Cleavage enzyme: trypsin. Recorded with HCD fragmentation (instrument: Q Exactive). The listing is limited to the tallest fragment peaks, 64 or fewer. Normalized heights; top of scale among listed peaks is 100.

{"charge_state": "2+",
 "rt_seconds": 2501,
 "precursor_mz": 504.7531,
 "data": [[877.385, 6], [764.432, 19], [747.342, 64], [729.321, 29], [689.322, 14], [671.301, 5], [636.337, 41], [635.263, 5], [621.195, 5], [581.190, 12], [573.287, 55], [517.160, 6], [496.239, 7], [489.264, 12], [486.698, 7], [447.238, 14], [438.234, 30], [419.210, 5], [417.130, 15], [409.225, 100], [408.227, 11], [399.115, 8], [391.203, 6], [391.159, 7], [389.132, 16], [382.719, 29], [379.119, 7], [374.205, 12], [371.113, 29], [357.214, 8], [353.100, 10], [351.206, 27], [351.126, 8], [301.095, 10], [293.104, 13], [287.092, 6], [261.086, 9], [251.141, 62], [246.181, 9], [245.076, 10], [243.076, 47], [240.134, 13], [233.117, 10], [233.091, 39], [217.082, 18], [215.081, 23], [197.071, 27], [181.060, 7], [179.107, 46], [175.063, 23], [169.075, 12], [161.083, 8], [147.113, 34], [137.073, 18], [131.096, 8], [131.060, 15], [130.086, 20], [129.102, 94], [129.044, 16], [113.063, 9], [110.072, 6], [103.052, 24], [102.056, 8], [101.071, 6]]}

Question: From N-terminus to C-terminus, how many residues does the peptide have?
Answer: The peptide has 8 residues.

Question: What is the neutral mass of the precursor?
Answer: With 1.00728 as the proton mass, (m/z − 1.00728) × 2 = 1007.492 Da.

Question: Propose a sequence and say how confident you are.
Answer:
* DEKFDQVK	high

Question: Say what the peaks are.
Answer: 147.11 is y1 | 246.18 is y2 | 489.26 is y4 | 636.34 is y5 | 764.43 is y6 | 382.72 is y6++ | 447.24 is y7++ | 245.08 is b2 | 635.26 is b5 | 129.10 is y1-H2O | 130.09 is y1-NH3 | 357.21 is y3-NH3 | 374.21 is y6-NH3++ | 438.23 is y7-H2O++ | 217.08 is a2 | 496.24 is parent-NH3++ | 391.16 is internal FDQ | 101.07 is immonium Q | 102.06 is immonium E

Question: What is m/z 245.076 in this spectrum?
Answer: The signal at m/z 245.076 is annotated b2: the first 2 residues (DE), charge 1+.

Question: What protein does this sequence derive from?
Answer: Lipoxygenase (LOC112291557, A0A2K1LA81), residues 344 to 351; number of other genes with the same peptide: 2.

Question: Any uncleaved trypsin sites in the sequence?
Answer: 1 skipped, after K3.

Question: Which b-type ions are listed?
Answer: b2 and b5.